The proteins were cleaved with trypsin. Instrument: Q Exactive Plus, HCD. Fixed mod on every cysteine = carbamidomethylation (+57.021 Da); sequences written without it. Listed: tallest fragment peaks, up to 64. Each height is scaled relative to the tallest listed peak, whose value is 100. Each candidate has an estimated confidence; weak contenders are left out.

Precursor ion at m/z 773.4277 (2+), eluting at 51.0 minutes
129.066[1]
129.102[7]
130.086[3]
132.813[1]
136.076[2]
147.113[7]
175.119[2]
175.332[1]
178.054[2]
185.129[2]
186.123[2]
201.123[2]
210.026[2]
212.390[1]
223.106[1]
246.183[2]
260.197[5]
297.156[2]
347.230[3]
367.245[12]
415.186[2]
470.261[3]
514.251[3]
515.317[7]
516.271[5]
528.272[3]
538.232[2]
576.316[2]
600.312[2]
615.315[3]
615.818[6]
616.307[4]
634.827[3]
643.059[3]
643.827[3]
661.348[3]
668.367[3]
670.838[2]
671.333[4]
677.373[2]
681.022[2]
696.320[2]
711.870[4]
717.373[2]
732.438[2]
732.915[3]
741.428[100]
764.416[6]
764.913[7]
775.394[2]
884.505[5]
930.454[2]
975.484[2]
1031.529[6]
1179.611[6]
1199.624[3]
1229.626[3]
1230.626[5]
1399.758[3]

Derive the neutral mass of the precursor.
Multiplying (m/z − 1.00728) by 2 gives a neutral mass of 1544.841 Da.

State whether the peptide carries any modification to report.
The answer is yes: oxidation on M9.

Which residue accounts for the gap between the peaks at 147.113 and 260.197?
Difference 113.084, in line with leucine or isoleucine (L/I) (residue mass 113.084).

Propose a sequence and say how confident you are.
1) LPRPPPPEM(+15.99)PASLK	99%

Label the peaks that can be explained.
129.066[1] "?"
129.102[7] "y1-H2O+"
130.086[3] "y1-NH3+"
132.813[1] "?"
136.076[2] "?"
147.113[7] "y1+"
175.119[2] "?"
175.332[1] "?"
178.054[2] "?"
185.129[2] "?"
186.123[2] "?"
201.123[2] "?"
210.026[2] "?"
212.390[1] "?"
223.106[1] "?"
246.183[2] "?"
260.197[5] "y2+"
297.156[2] "?"
347.230[3] "y3+"
367.245[12] "b3+"
415.186[2] "?"
470.261[3] "?"
514.251[3] "?"
515.317[7] "y5+"
516.271[5] "b9++"
528.272[3] "?"
538.232[2] "?"
576.316[2] "?"
600.312[2] "b11++"
615.315[3] "?"
615.818[6] "?"
616.307[4] "?"
634.827[3] "b12-H2O++"
643.059[3] "?"
643.827[3] "b12++"
661.348[3] "?"
668.367[3] "y12++"
670.838[2] "?"
671.333[4] "?"
677.373[2] "?"
681.022[2] "?"
696.320[2] "?"
711.870[4] "?"
717.373[2] "?"
732.438[2] "?"
732.915[3] "?"
741.428[100] "prec-CH4SO++"
764.416[6] "prec-H2O++"
764.913[7] "prec-NH3++"
775.394[2] "?"
884.505[5] "b8+"
930.454[2] "?"
975.484[2] "?"
1031.529[6] "b9+"
1179.611[6] "y11+"
1199.624[3] "b11+"
1229.626[3] "?"
1230.626[5] "?"
1399.758[3] "b13+"